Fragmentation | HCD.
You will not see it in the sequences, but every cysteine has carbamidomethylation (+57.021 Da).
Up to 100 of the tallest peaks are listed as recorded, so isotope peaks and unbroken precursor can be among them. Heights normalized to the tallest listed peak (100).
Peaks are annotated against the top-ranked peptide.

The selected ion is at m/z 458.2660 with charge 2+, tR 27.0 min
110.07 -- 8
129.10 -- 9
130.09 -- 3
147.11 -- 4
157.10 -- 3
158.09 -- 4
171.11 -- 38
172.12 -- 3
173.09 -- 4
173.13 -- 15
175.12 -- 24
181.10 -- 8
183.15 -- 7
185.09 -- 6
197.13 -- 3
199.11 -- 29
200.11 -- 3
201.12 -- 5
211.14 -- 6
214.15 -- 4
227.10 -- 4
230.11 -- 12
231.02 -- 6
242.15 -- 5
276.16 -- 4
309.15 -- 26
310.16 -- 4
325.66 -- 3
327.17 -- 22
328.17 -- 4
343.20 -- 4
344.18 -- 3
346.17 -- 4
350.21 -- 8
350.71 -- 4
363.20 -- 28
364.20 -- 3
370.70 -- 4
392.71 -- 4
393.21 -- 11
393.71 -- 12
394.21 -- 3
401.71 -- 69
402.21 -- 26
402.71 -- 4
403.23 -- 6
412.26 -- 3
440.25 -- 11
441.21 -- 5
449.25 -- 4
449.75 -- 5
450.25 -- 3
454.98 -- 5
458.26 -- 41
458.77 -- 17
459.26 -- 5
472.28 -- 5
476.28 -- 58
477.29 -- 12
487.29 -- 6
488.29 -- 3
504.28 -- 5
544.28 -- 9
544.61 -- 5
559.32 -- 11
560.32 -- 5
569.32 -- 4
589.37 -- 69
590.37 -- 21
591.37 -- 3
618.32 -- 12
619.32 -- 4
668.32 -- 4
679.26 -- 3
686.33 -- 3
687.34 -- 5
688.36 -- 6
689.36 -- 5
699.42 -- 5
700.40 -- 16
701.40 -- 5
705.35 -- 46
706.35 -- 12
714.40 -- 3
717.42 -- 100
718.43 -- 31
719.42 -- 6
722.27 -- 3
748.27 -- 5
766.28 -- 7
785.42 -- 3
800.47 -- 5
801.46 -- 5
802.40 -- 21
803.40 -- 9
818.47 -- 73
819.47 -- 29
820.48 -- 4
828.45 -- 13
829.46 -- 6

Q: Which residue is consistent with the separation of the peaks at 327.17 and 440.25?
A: Gap: 113.08 | Match: leucine or isoleucine (L/I) | Residue mass: 113.08

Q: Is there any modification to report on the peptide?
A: Nope.

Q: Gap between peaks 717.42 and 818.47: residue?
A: The gap is 101.05, which matches threonine (T), residue mass 101.05.

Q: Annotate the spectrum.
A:
175.12  y1 +R
276.16  y2 +T
363.20  y3 +S
476.28  y4 +I
589.37  y5 +I
717.42  y6 +Q
818.47  y7 +T
199.11  b2 +PT
327.17  b3 +Q
440.25  b4 +I
158.09  y1-NH3
346.17  y3-NH3
699.42  y6-H2O
700.40  y6-NH3
350.21  y6-H2O^2+
800.47  y7-H2O
181.10  b2-H2O
309.15  b3-H2O
171.11  a2
412.26  a4
449.75  prec-NH3^2+
458.26  prec^2+
173.13  internal IS-CO
201.12  internal IS
214.15  internal QI-CO
230.11  internal TQ
242.15  internal QI
343.20  internal TQI
172.12  a2 isotope
200.11  b2 isotope
310.16  b3-H2O isotope
328.17  b3 isotope
350.71  y6-H2O^2+ isotope
364.20  y3 isotope
450.25  prec-NH3^2+ isotope
458.77  prec^2+ isotope
459.26  prec^2+ 2nd isotope
477.29  y4 isotope
590.37  y5 isotope
591.37  y5 2nd isotope
701.40  y6-NH3 isotope
718.43  y6 isotope
819.47  y7 isotope
820.48  y7 2nd isotope

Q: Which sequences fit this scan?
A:
1) PTQIISTR [secure]